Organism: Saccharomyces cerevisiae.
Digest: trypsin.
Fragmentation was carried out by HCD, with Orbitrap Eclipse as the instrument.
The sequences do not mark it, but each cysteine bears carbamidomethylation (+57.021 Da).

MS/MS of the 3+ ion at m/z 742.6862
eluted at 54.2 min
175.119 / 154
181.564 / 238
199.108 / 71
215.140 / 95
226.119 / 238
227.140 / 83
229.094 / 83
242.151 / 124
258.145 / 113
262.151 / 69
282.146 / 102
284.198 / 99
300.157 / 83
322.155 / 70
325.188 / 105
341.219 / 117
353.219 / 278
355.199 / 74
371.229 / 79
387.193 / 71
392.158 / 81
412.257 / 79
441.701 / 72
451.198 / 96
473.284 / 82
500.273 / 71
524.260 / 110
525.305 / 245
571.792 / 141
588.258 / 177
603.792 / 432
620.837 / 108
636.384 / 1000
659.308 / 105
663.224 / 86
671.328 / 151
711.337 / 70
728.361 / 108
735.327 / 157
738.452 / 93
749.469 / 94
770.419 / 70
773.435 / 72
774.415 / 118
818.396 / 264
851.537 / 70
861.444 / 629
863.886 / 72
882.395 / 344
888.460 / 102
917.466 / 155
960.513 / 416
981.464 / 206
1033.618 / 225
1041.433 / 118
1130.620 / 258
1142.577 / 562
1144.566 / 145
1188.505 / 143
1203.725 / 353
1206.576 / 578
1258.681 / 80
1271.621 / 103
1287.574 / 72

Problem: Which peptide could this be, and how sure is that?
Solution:
1) LSK(ac)ENNYEPQVFFHEM(ox)R, probability 0.90
2) (ac)-LSKENNYEPQVFFHEM(ox)R, probability 0.05
Localization is not certain.

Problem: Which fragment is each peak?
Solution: 175.119 = y1 +R | 322.155 = y2 +M(ox) | 451.198 = y3 +E | 588.258 = y4 +H | 735.327 = y5 +F | 882.395 = y6 +F | 441.701 = y6²⁺ | 981.464 = y7 +V | 1206.576 = y9 +PQ | 603.792 = y9²⁺ | 863.886 = y13²⁺ | 371.229 = b3 +LSK(ac) | 500.273 = b4 +E | 728.361 = b6 +NN | 524.260 = y4-CH4SO | 671.328 = y5-CH4SO | 818.396 = y6-CH4SO | 917.466 = y7-CH4SO | 1142.577 = y9-CH4SO | 571.792 = y9-CH4SO²⁺ | 1271.621 = y10-CH4SO | 659.308 = y10-H2O²⁺ | 353.219 = b3-H2O | 711.337 = b6-NH3 | 325.188 = int. PQV | 392.158 = int. NNY

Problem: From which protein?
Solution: C-22 sterol desaturase ERG5 (ERG5, P54781), residues 196 to 212.

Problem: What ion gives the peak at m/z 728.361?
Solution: m/z 728.361 = b6; the first 6 residues (LSKENN), charge 1+.

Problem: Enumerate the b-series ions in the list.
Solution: b3, b4 and b6.

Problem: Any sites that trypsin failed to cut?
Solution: None present.